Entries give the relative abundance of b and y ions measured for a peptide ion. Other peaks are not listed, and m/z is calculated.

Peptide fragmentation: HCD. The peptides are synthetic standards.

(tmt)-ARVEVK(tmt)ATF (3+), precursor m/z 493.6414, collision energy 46
-----
[166.09,73] y1
[229.16,55] b2^2+
[267.13,27] y2
[301.21,35] b1
[343.21,67] b4^2+
[392.75,10] b5^2+
[457.31,22] b2
[556.38,12] b3
[657.42,29] b8^2+
[685.42,78] b4
[695.43,33] y4
[784.49,100] b5
[794.50,12] y5
[923.54,12] y6
-----

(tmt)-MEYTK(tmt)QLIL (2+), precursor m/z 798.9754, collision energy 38
-----
[245.19,2] y2
[361.21,27] b1
[486.33,2] y4
[490.25,34] b2
[556.31,27] b5^2+
[620.34,100] b6^2+
[653.32,15] b3
[676.89,75] b7^2+
[733.43,28] b8^2+
[754.36,11] b4
[843.59,6] y5
[944.63,6] y6
[1107.70,6] y7
[1111.62,1] b5
[1236.74,5] y8
[1239.68,2] b6
-----

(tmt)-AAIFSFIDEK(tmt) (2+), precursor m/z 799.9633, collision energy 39
-----
[301.21,53] b1
[372.24,100] b2
[376.28,34] y1
[485.33,57] b3
[505.32,54] y2
[620.35,22] y3
[632.40,28] b4
[719.43,28] b5
[733.43,13] y4
[866.50,14] b6
[880.50,9] y5
[967.53,15] y6
[979.58,6] b7
[1094.61,14] b8
[1114.60,14] y7
[1223.65,4] b9
[1227.68,5] y8
[1298.72,4] y9
-----

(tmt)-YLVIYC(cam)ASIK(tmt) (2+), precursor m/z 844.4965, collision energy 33
-----
[376.28,70] y1
[393.23,64] b1
[489.36,15] y2
[506.32,73] b2
[576.39,26] y3
[605.39,100] b3
[647.43,18] y4
[718.47,69] b4
[807.46,41] y5
[881.53,22] b5
[970.52,60] y6
[1041.56,9] b6
[1083.61,48] y7
[1112.60,7] b7
[1182.68,26] y8
[1199.63,11] b8
[1295.76,19] y9
-----

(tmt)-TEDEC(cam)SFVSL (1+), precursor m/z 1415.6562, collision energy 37
-----
[219.13,1] y2
[331.22,25] b1
[460.26,28] b2
[575.29,100] b3
[704.33,37] b4
[864.36,35] b5
[951.39,43] b6
[1098.46,21] b7
[1197.53,6] b8
[1284.56,2] b9
-----

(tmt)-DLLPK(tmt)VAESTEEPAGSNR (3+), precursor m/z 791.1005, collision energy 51
-----
[175.12,15] y1
[289.16,3] y2
[301.16,2] y6^2+
[345.20,100] b1
[376.19,1] y3
[433.22,3] y4
[458.28,33] b2
[504.25,2] y5
[513.34,7] b5^2+
[562.88,2] b6^2+
[571.37,16] b3
[598.39,2] b7^2+
[601.31,17] y6
[662.92,2] b8^2+
[706.43,1] b9^2+
[730.35,3] y7
[1047.47,1] y10
-----

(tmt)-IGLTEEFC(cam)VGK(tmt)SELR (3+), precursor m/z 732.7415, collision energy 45
-----
[175.12,100] y1
[288.20,91] y2
[343.25,56] b1
[400.28,81] b2
[417.25,7] y3
[459.78,3] y6^2+
[504.28,15] y4
[509.32,3] y7^2+
[513.36,61] b3
[589.33,3] y8^2+
[614.41,40] b4
[662.87,6] y9^2+
[727.39,4] y10^2+
[743.45,49] b5
[861.54,5] y5
[872.49,44] b6
[918.56,16] y6
[927.49,1] y14^2+
[1017.63,7] y7
[1019.56,11] b7
[1177.66,7] y8
[1179.59,6] b8
[1278.66,3] b9
[1324.72,7] y9
[1335.68,1] b10
[1453.77,4] y10
[1582.81,2] y11
[1683.86,2] y12
-----

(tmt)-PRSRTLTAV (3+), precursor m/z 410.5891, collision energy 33
-----
[118.09,100] y1
[189.12,51] y2
[363.73,12] b4^2+
[414.26,6] b5^2+
[470.80,16] b6^2+
[504.30,47] y5
[521.32,53] b7^2+
[556.84,41] b8^2+
-----

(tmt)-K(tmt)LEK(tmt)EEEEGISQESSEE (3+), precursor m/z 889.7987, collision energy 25
-----
[148.06,10] y1
[277.10,24] y2
[364.14,14] y3
[451.17,18] y4
[580.21,8] y5
[658.43,10] b5^2+
[722.95,17] b6^2+
[787.47,17] b7^2+
[795.30,13] y7
[852.00,33] b8^2+
[880.51,35] b9^2+
[937.05,100] b10^2+
[980.56,46] b11^2+
[1044.59,52] b12^2+
[1109.11,81] b13^2+
[1152.63,44] b14^2+
[1196.15,27] b15^2+
[1260.67,23] b16^2+
-----

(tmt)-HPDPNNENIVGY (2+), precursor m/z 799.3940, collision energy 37
-----
[182.08,5] y1
[239.10,5] y2
[367.23,53] b1
[452.73,29] b6^2+
[464.28,2] b2
[517.25,38] b7^2+
[574.27,20] b8^2+
[579.31,100] b3
[630.81,4] b9^2+
[676.36,3] b4
[790.40,15] b5
[904.45,7] b6
[1033.49,7] b7
[1147.53,15] b8
[1260.62,1] b9
-----

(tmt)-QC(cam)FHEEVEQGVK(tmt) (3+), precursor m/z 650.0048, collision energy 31
-----
[376.28,21] y1
[401.70,23] b4^2+
[466.22,36] b5^2+
[475.34,9] y2
[518.26,2] b2
[530.74,100] b6^2+
[532.37,40] y3
[580.27,39] b7^2+
[644.80,42] b8^2+
[660.42,23] y4
[665.33,10] b3
[708.82,19] b9^2+
[737.34,14] b10^2+
[786.87,2] b11^2+
[789.47,26] y5
[795.89,1] y11^2+
[802.39,9] b4
[888.54,10] y6
[931.43,3] b5
[1017.58,7] y7
[1060.47,4] b6
[1146.62,4] y8
[1159.54,1] b7
[1288.58,3] b8
-----

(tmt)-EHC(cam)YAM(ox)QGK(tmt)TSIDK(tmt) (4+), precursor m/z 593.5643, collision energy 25
-----
[328.65,33] b3^2+
[376.28,17] y1
[410.19,50] b4^2+
[445.61,6] y8^3+
[445.71,72] b5^2+
[491.30,39] y2
[494.62,22] y9^3+
[496.27,33] b2
[518.30,17] y10^3+
[519.22,67] b6^2+
[527.26,28] b9^3+
[560.95,33] b10^3+
[572.65,17] y11^3+
[575.37,11] y6^2+
[583.25,39] b7^2+
[589.96,17] b11^3+
[603.88,94] y7^2+
[604.39,72] y3
[611.76,6] b8^2+
[626.00,22] y12^3+
[627.65,11] b12^3+
[656.30,17] b3
[665.99,6] b13^3+
[667.91,100] y8^2+
[691.42,17] y4
[741.42,83] y9^2+
[776.94,67] y10^2+
[792.47,17] y5
[819.37,11] b4
[858.47,11] y11^2+
[890.40,17] b5
[1037.44,6] b6
-----

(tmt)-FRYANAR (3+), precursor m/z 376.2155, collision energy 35
-----
[175.12,100] y1
[246.16,22] y2
[348.71,11] b3^2+
[360.20,29] y3
[375.70,6] y6^2+
[384.22,16] b4^2+
[431.24,57] y4
[441.25,60] b5^2+
[476.76,17] b6^2+
[594.30,11] y5
[750.40,4] y6
-----

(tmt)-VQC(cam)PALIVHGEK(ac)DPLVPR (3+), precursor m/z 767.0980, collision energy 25
-----
[272.17,17] y2
[581.38,74] y5
[595.32,27] y10^2+
[624.36,23] b9^2+
[644.85,11] y11^2+
[652.87,6] b10^2+
[696.40,8] y6
[701.40,6] y12^2+
[785.42,7] b5
[802.45,9] b12^2+
[859.96,100] b13^2+
[898.50,14] b6
[995.55,6] y8
[1011.59,11] b7
[1014.56,14] b16^2+
[1052.57,29] y9
[1110.65,19] b8
[1189.63,17] y10
-----